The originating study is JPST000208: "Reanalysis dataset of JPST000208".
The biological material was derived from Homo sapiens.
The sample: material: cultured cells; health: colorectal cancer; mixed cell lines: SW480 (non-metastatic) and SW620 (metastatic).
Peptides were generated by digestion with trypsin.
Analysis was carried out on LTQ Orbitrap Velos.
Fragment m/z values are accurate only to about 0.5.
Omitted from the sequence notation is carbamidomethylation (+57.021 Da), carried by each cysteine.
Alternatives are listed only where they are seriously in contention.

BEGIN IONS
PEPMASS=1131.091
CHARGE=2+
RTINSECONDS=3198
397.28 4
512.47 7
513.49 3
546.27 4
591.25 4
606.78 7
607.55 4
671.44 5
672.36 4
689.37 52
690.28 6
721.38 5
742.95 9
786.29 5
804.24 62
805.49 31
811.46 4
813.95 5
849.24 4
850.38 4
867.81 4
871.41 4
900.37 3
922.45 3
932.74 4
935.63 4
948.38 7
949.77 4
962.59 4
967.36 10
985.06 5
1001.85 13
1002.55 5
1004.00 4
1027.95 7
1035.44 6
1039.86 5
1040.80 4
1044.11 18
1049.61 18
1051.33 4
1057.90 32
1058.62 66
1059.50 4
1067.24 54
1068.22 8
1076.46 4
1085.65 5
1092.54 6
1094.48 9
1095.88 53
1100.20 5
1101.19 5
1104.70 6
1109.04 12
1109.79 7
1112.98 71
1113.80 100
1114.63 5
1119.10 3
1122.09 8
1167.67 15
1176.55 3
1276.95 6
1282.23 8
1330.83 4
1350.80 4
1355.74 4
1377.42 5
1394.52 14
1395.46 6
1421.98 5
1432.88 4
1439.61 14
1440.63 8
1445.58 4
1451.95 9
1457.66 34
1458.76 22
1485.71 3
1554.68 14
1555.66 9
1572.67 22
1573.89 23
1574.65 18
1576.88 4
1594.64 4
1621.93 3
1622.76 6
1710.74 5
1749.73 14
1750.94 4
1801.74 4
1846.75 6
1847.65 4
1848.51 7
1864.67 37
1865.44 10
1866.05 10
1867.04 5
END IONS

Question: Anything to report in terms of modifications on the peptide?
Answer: No reportable modification.

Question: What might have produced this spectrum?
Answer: GRVNFDDYTVNLGGLKDHIK [near certain, 99%]

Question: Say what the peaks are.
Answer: a5 = 546.27; b6 = 689.37; b6 iso1 = 690.28; b7-H2O = 786.29; b7 = 804.24; b8 = 967.36; b18^2+ = 1001.85; b9-NH3 = 1051.33; b19^2+ = 1057.90; y10-H2O = 1076.46; y10 = 1094.48; precursor-H2O^2+ = 1122.09; y11-NH3 = 1176.55; b12-NH3 = 1377.42; b12 = 1394.52; b12 iso1 = 1395.46; y13-H2O = 1439.61; y13 = 1457.66; y13 iso1 = 1458.76; y14-H2O = 1554.68; y14 = 1572.67; b16 = 1749.73; b17-H2O = 1846.75; b17-H2O iso1 = 1847.65; b17 = 1864.67

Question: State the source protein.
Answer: Glutamine--fructose-6-phosphate aminotransferase [isomerizing] 1 (GFPT1, Q06210), residues 360 to 379.